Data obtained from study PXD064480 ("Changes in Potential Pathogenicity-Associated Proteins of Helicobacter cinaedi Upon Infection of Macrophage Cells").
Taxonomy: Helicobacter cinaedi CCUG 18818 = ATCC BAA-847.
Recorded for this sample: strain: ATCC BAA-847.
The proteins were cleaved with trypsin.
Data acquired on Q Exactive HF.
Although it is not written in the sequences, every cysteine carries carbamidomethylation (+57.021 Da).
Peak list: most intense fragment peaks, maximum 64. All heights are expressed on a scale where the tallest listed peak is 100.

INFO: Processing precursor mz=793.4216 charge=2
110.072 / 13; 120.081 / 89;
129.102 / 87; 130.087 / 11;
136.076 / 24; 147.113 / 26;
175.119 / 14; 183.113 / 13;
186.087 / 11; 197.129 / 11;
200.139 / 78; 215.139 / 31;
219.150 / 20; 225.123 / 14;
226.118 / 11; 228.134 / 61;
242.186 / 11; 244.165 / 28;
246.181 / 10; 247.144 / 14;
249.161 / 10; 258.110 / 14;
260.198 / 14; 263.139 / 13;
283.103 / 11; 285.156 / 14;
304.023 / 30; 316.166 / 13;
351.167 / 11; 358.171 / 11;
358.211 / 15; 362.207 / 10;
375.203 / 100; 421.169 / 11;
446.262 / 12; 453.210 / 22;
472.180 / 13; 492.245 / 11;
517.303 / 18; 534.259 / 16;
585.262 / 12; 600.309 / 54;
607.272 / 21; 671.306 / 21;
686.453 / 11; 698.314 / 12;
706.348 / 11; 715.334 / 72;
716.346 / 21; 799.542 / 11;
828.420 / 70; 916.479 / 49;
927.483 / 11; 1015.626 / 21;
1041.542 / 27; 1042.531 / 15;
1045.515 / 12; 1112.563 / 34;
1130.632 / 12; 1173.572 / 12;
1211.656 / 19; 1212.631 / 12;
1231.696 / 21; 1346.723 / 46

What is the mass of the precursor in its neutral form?
1584.829 Da; that is (m/z − 1.00728) times 2.

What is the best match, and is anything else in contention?
NLFVANVIN[+0.9840]NQNPK, 0.95

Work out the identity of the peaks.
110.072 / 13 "none"; 120.081 / 89 "imm. F";
129.102 / 87 "y1-H2O"; 130.087 / 11 "y1-NH3";
136.076 / 24 "none"; 147.113 / 26 "y1";
175.119 / 14 "none"; 183.113 / 13 "none";
186.087 / 11 "int AN"; 197.129 / 11 "none";
200.139 / 78 "a2"; 215.139 / 31 "none";
219.150 / 20 "int FV-CO"; 225.123 / 14 "none";
226.118 / 11 "none"; 228.134 / 61 "b2";
242.186 / 11 "none"; 244.165 / 28 "y2";
246.181 / 10 "none"; 247.144 / 14 "int FV";
249.161 / 10 "none"; 258.110 / 14 "none";
260.198 / 14 "none"; 263.139 / 13 "none";
283.103 / 11 "none"; 285.156 / 14 "int VAN";
304.023 / 30 "none"; 316.166 / 13 "none";
351.167 / 11 "none"; 358.171 / 11 "b3-NH3";
358.211 / 15 "y3"; 362.207 / 10 "none";
375.203 / 100 "b3"; 421.169 / 11 "none";
446.262 / 12 "none"; 453.210 / 22 "none";
472.180 / 13 "int N[+0.9840]NQN"; 492.245 / 11 "none";
517.303 / 18 "none"; 534.259 / 16 "none";
585.262 / 12 "none"; 600.309 / 54 "y5";
607.272 / 21 "none"; 671.306 / 21 "none";
686.453 / 11 "none"; 698.314 / 12 "y6-NH3";
706.348 / 11 "none"; 715.334 / 72 "y6";
716.346 / 21 "none"; 799.542 / 11 "none";
828.420 / 70 "y7"; 916.479 / 49 "none";
927.483 / 11 "y8"; 1015.626 / 21 "none";
1041.542 / 27 "y9"; 1042.531 / 15 "none";
1045.515 / 12 "none"; 1112.563 / 34 "y10";
1130.632 / 12 "none"; 1173.572 / 12 "none";
1211.656 / 19 "y11"; 1212.631 / 12 "none";
1231.696 / 21 "none"; 1346.723 / 46 "none"

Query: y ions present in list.
y1, y2, y3, y5, y6, y7, y8, y9, y10 and y11.

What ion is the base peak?
m/z 375.203 is labelled b3, which refers to the first 3 residues (NLF), charge 1+.

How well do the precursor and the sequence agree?
The m/z calculates to 793.4203, so the error is +1.7 ppm.

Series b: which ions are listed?
b2 and b3.